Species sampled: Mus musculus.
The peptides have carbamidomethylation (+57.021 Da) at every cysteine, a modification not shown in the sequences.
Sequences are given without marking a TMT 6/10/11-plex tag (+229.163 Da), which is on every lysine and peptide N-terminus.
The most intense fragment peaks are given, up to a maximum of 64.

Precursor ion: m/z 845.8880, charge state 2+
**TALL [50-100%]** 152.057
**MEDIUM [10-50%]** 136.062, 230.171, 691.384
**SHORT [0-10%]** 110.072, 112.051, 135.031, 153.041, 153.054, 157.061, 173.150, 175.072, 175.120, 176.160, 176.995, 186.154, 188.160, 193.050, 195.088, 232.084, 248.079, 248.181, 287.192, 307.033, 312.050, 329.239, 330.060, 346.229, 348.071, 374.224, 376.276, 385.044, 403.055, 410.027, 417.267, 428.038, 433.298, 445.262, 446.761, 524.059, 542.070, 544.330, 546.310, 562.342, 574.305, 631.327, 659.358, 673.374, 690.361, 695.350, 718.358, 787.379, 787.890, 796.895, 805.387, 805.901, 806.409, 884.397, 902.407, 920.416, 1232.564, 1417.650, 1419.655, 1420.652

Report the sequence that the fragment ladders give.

Neutral precursor mass: 1689.761 Da, from m/z 845.8880 at charge 2+.

Beginning at water plus a proton (19.018), read the y ions from the C-terminus:
y1 376.276: +357.258 = K(+229.16)
y2 433.298: +57.022 = G
y3 562.342: +129.044 = E
y4 691.384: +129.042 = E
y5 806.409: +115.025 = D
End of the y ladder to MH+: 884.36 = a gap, left open

Series: b; read from: N-terminus; start: a proton (1.007):
b1 287.192: +286.185 = G with the terminal +229.16
b2 374.224: +87.032 = S
b3 445.262: +71.038 = A
b4 574.305: +129.043 = E
b5 631.327: +57.022 = G
b6 718.358: +87.031 = S

b 718.358 plus y 806.409 differs from the neutral mass plus two protons by 167.01 = S(+79.97)

Matched peptide: GSAEGSS[+79.9663]DEEGK. Calculated mass: 1689.750 Da.

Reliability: 95%
Other possibilities: GSAEGS[+79.9663]SDEEGK (confidence 5%)
Ions assigned (best match): 230.17: intact tag | 287.19: b1+ | 346.23: a2+ | 374.22: b2+ | 376.28: y1+ | 417.27: a3+ | 433.30: y2+ | 445.26: b3+ | 544.33: y3-H2O+ | 546.31: a4+ | 562.34: y3+ | 574.31: b4+ | 631.33: b5+ | 673.37: y4-H2O+ | 690.36: a6+ | 691.38: y4+ | 718.36: b6+ | 787.38: b7-H3PO4+ | 796.90: prec-H3PO4++ | 806.41: y5+ | 902.41: b8-H3PO4+